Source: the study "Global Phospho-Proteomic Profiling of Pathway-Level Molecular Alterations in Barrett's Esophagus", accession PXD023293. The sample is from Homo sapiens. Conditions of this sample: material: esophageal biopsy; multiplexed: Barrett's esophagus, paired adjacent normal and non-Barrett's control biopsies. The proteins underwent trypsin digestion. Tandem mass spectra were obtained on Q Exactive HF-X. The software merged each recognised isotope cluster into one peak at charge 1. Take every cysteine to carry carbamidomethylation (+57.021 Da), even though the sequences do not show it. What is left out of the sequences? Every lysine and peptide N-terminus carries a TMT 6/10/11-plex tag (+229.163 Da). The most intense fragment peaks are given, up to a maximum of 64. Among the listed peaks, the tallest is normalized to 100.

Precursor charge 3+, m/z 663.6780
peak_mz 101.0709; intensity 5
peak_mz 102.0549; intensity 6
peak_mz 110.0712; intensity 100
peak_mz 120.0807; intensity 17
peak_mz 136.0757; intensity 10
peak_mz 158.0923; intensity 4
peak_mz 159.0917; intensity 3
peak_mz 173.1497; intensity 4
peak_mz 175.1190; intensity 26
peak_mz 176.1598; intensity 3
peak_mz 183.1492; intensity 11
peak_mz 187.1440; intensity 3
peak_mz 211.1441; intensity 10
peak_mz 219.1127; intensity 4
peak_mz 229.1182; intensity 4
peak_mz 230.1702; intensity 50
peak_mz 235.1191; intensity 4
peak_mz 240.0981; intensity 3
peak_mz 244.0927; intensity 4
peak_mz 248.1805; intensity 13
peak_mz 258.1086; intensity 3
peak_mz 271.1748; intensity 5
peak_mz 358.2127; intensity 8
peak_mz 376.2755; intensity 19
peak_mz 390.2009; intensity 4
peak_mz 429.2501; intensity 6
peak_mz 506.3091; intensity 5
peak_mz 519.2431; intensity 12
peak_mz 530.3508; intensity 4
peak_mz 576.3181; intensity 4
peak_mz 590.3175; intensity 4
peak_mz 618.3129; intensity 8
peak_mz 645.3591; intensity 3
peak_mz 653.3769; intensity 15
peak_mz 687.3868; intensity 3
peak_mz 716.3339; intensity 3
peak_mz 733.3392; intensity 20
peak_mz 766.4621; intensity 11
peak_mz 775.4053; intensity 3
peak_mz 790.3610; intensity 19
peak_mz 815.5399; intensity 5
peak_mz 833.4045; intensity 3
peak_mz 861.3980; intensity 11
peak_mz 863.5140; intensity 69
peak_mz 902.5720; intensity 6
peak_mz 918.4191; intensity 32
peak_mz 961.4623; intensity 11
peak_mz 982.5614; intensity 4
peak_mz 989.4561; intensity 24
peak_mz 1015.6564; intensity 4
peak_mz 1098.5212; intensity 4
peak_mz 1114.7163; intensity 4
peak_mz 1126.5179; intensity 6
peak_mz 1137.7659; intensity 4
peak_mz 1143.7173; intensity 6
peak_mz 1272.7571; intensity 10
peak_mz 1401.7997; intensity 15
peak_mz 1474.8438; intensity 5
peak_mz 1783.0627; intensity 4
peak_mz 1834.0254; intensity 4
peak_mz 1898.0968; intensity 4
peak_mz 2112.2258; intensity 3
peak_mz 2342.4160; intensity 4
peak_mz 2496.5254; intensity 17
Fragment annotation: 175.12 y1 +R; 506.31 y4 +AFL; 653.38 y5 +F; 766.46 y6 +L; 863.51 y7 +P; 390.20 b1 +C; 519.24 b2 +E; 618.31 b3 +V; 733.34 b4 +N[+0.9840]; 790.36 b5 +G; 861.40 b6 +A; 918.42 b7 +G; 989.46 b8 +A; 1126.52 b9 +H; 158.09 y1-17; 271.17 y2-17; 590.32 a3; 833.40 a6; 961.46 a8; 1098.52 a9; 183.15 internal-PL-28; 211.14 internal-PL; 219.11 internal-FA; 229.12 internal-EV; 235.12 internal-HP; 244.09 internal-N[+0.9840]GA; 358.21 internal-PLF; 429.25 internal-PLFA; 576.32 internal-PLFAF; 102.05 immonium E; 110.07 immonium H; 120.08 immonium F; 230.17 whole tag
Candidate: CEVN[+0.9840]GAGAHPLFAFLR
Probability correct: 99%
Mods: deamidation on N4 | Precursor mass error: -1.0 ppm | From protein: Glutathione peroxidase 1 (GPX1, P07203) | Protein's organism: Homo sapiens | Measured neutral mass: 1988.012 Da